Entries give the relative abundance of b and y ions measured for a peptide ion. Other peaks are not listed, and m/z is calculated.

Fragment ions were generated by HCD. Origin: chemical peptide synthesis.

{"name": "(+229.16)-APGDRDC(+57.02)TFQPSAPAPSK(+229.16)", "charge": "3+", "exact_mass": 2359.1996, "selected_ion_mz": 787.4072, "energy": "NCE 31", "masses": [1632.764, 1377.642, 1249.583, 1030.507, 983.572, 900.930, 895.956, 886.520, 865.412, 817.906, 816.885, 799.488, 760.392, 728.450, 689.325, 631.398, 625.295, 570.308, 560.361, 492.290, 463.308, 421.222, 400.247, 376.276, 364.729, 363.708, 301.207, 280.684], "heights": [111, 185, 74, 481, 370, 241, 167, 93, 74, 222, 648, 93, 111, 1000, 593, 111, 56, 130, 741, 148, 56, 148, 74, 222, 93, 19, 370, 204], "annotation": ["b13", "b10", "b9", "y17^2", "y8", "b15^2", "y14^2", "y7", "b14^2", "y13^2", "b13^2", "y6", "y12^2", "y5", "b10^2", "y4", "b9^2", "b4", "y3", "y8^2", "y2", "b6^2", "y6^2", "y1", "y5^2", "b5^2", "b1", "y3^2"]}

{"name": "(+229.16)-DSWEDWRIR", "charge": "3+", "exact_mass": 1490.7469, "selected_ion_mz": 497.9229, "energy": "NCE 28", "masses": [862.378, 747.351, 659.325, 618.308, 602.783, 574.286, 432.229, 373.209, 345.197, 315.695, 288.203, 175.119], "heights": [240, 20, 20, 30, 40, 40, 10, 60, 20, 1000, 10, 30], "annotation": ["b5", "b4", "b8^2", "b3", "b7^2", "y8^2", "b2", "y5^2", "b1", "y4^2", "y2", "y1"]}

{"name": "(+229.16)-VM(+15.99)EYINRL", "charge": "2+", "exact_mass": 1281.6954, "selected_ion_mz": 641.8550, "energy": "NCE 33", "masses": [995.507, 954.471, 881.464, 807.436, 768.380, 678.393, 605.317, 576.308, 515.330, 476.274, 402.246, 329.239, 288.203, 132.102], "heights": [110, 270, 350, 150, 430, 660, 560, 640, 120, 130, 130, 1000, 120, 50], "annotation": ["b6", "y7", "b5", "y6", "b4", "y5", "b3", "b7^2", "y4", "b2", "y3", "b1", "y2", "y1"]}

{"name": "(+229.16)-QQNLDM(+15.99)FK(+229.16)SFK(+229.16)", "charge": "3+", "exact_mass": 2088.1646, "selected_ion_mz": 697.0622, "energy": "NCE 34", "masses": [828.441, 713.414, 631.373, 610.376, 600.330, 557.855, 523.344, 486.287, 484.321, 376.276, 358.229], "heights": [1000, 250, 625, 500, 250, 250, 250, 250, 250, 375, 625], "annotation": ["b5", "b4", "y6^2", "y3", "b3", "y5^2", "y2", "b2", "y4^2", "y1", "b1"]}

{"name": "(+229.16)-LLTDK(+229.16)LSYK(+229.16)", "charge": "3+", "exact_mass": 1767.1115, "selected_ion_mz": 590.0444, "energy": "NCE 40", "masses": [1425.872, 1312.788, 1229.787, 1211.740, 1142.755, 1096.713, 1029.671, 739.455, 713.440, 696.929, 672.413, 656.897, 626.371, 615.397, 606.374, 571.881, 557.386, 548.860, 539.339, 515.339, 456.338, 376.276, 343.254], "heights": [36, 36, 18, 55, 18, 18, 55, 382, 491, 73, 1000, 327, 727, 218, 182, 164, 182, 1000, 364, 236, 418, 509, 891], "annotation": ["y8", "y7", "b7", "y6", "b6", "y5", "b5", "y4", "y8^2", "b8^2", "b4", "y7^2", "y3", "b7^2", "y6^2", "b6^2", "b3", "y5^2", "y2", "b5^2", "b2", "y1", "b1"]}

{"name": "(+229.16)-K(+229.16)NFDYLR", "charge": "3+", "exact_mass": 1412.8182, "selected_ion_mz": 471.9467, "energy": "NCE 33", "masses": [827.405, 713.362, 620.361, 566.293, 563.818, 482.287, 451.266, 424.773, 351.239, 294.218, 288.203, 175.119], "heights": [50, 20, 160, 30, 350, 1000, 340, 40, 60, 60, 20, 280], "annotation": ["y6", "y5", "b6^2", "y4", "b5^2", "b4^2", "y3", "b3^2", "b2^2", "b1^2", "y2", "y1"]}

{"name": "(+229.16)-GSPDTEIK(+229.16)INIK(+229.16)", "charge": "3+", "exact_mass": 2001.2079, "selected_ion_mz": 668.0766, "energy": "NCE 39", "masses": [1073.745, 929.478, 816.394, 815.003, 757.435, 716.487, 708.963, 700.414, 687.351, 658.439, 643.871, 603.403, 593.918, 586.303, 537.376, 489.360, 376.276, 374.224, 287.192], "heights": [100, 360, 780, 150, 290, 510, 240, 140, 190, 70, 270, 630, 210, 1000, 130, 350, 950, 700, 400], "annotation": ["y5", "b7", "b6", "y10^2", "b10^2", "y4", "y8^2", "b9^2", "b5", "y7^2", "b8^2", "y3", "y6^2", "b4", "y5^2", "y2", "y1", "b2", "b1"]}

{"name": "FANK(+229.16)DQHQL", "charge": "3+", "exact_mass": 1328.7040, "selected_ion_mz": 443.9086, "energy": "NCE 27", "masses": [640.305, 599.812, 591.825, 556.307, 535.783, 525.278, 499.285, 403.224, 397.219, 345.710, 333.156, 260.160, 219.113, 132.102], "heights": [160, 30, 730, 1000, 100, 100, 120, 40, 120, 50, 30, 70, 300, 30], "annotation": ["y5", "b8^2", "y8^2", "y7^2", "b7^2", "y4", "y6^2", "b5^2", "y3", "b4^2", "b3", "y2", "b2", "y1"]}

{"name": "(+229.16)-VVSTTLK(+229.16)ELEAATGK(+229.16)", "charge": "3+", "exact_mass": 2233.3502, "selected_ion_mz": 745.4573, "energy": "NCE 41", "masses": [1047.588, 953.567, 918.546, 904.032, 901.537, 860.516, 851.014, 830.518, 815.495, 809.993, 805.462, 779.976, 759.469, 717.434, 715.455, 702.927, 676.419, 658.913, 616.387, 605.382, 594.392, 534.345, 515.339, 433.297, 428.307, 376.276, 329.239], "heights": [190, 210, 200, 120, 60, 110, 140, 110, 200, 90, 290, 380, 80, 250, 240, 150, 470, 490, 140, 390, 190, 420, 260, 450, 420, 1000, 970], "annotation": ["y8", "y14^2", "y7", "y13^2", "b13^2", "y12^2", "b12^2", "b6", "b11^2", "y11^2", "y6", "b10^2", "y10^2", "b5", "b9^2", "y9^2", "y5", "b8^2", "b4", "y4", "b7^2", "y3", "b3", "y2", "b2", "y1", "b1"]}

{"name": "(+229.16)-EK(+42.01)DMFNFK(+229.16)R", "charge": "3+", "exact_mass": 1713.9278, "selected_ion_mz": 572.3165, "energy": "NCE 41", "masses": [1186.624, 1183.566, 1071.597, 1036.497, 940.557, 922.454, 793.488, 775.386, 678.868, 644.345, 593.816, 592.286, 536.302, 529.318, 470.782, 397.248, 359.213, 340.226, 322.676, 266.692, 265.163, 175.119], "heights": [30, 30, 20, 90, 40, 60, 40, 260, 100, 1000, 50, 10, 520, 130, 50, 30, 160, 40, 120, 30, 30, 420], "annotation": ["y7", "b7", "y6", "b6", "y5", "b5", "y4", "b4", "y8^2", "b3", "y7^2", "b7^2", "y6^2", "b2", "y5^2", "y4^2", "b1", "y3^2", "b3^2", "y2^2", "b2^2", "y1"]}

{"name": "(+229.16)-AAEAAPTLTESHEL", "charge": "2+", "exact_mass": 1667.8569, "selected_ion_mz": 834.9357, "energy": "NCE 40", "masses": [1271.668, 1184.636, 1055.593, 954.546, 841.462, 740.414, 715.326, 643.361, 572.324, 501.287, 485.235, 398.203, 372.244, 301.207], "heights": [20, 30, 30, 60, 190, 30, 10, 1000, 650, 400, 40, 120, 150, 170], "annotation": ["b11", "b10", "b9", "b8", "b7", "b6", "y6", "b5", "b4", "b3", "y4", "y3", "b2", "b1"]}

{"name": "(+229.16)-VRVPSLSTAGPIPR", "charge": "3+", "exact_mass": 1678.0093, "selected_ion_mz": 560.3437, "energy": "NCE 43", "masses": [1197.715, 1194.684, 1095.616, 998.563, 968.609, 911.531, 881.577, 798.447, 768.493, 752.956, 711.415, 704.430, 647.888, 610.367, 599.361, 584.408, 570.851, 539.330, 535.332, 484.808, 482.309, 441.292, 385.256, 384.750, 341.234, 329.239, 292.708, 272.172, 270.169, 243.174, 241.658, 175.119], "heights": [114, 43, 171, 57, 43, 86, 29, 386, 57, 43, 257, 29, 71, 500, 1000, 29, 314, 543, 471, 214, 329, 114, 257, 286, 57, 200, 43, 814, 29, 786, 100, 786], "annotation": ["b10", "y12", "y11", "y10", "b7", "y9", "b6", "y8", "b5", "b13^2", "y7", "b12^2", "b11^2", "y6", "b10^2", "b3", "b9^2", "y5", "b8^2", "b7^2", "y4", "b6^2", "y3", "b5^2", "b4^2", "b1", "b3^2", "y2", "y5^2", "b2^2", "y4^2", "y1"]}

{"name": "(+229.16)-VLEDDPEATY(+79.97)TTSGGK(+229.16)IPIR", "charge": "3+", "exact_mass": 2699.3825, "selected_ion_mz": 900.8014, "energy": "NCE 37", "masses": [1263.643, 1258.768, 1199.599, 1157.720, 1098.552, 1056.673, 1027.515, 1008.006, 969.641, 950.493, 901.966, 837.445, 801.926, 801.419, 751.402, 686.392, 629.888, 579.364, 571.365, 528.840, 498.340, 485.324, 442.323, 385.256, 329.239, 175.119], "heights": [40, 80, 50, 80, 80, 80, 140, 40, 80, 320, 220, 110, 50, 1000, 40, 240, 80, 60, 130, 60, 100, 60, 180, 390, 350, 290], "annotation": ["b19^2", "y10", "b9", "y9", "b8", "y8", "b7", "y16^2", "y7", "y15^2", "y14^2", "y13^2", "y12^2", "b5", "y11^2", "b4", "y10^2", "y9^2", "b3", "y8^2", "y4", "y7^2", "b2", "y3", "b1", "y1"]}